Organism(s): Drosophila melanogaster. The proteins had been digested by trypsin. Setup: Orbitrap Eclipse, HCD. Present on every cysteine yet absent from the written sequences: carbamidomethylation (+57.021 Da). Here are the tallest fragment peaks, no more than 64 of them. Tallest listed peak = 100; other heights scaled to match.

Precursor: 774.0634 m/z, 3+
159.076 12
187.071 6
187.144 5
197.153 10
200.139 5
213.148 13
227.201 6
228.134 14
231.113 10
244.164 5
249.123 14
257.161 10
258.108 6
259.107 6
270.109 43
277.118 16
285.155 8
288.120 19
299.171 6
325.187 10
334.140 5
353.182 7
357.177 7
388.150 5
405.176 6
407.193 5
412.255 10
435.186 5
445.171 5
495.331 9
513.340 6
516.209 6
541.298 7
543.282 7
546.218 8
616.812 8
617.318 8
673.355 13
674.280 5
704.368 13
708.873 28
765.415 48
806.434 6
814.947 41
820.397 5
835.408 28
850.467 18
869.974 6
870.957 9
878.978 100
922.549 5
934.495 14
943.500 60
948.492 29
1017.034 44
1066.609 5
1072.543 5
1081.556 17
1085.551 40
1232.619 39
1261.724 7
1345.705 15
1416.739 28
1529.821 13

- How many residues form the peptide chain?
  21 residues.

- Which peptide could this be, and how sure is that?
  GTEFEGAVIALFHLMATRNDK, very high

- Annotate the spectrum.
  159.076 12 b2
187.071 6 int. EG
187.144 5 none
197.153 10 none
200.139 5 none
213.148 13 none
227.201 6 none
228.134 14 int. GAV
231.113 10 none
244.164 5 none
249.123 14 int. EF-CO
257.161 10 none
258.108 6 int. EGA
259.107 6 int. EF-H2O
270.109 43 b3-H2O
277.118 16 int. EF
285.155 8 none
288.120 19 b3
299.171 6 none
325.187 10 none
334.140 5 int. FEG
353.182 7 none
357.177 7 int. EGAV
388.150 5 none
405.176 6 int. FEGA
407.193 5 a4
412.255 10 none
435.186 5 b4
445.171 5 none
495.331 9 none
513.340 6 none
516.209 6 none
541.298 7 none
543.282 7 y9++
546.218 8 b5-H2O
616.812 8 y10++
617.318 8 y10++ iso1
673.355 13 y11++
674.280 5 b7-H2O
704.368 13 y6
708.873 28 y12++
765.415 48 y13++
806.434 6 y14-NH3++
814.947 41 y14++
820.397 5 none
835.408 28 y7
850.467 18 y15++
869.974 6 y16-H2O++
870.957 9 none
878.978 100 y16++
922.549 5 none
934.495 14 y17-H2O++
943.500 60 y17++
948.492 29 y8
1017.034 44 y18++
1066.609 5 none
1072.543 5 y19-H2O++
1081.556 17 y19++
1085.551 40 y9
1232.619 39 y10
1261.724 7 none
1345.705 15 y11
1416.739 28 y12
1529.821 13 y13

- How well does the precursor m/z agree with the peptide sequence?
  Computed m/z 774.0633, giving +0.1 ppm error.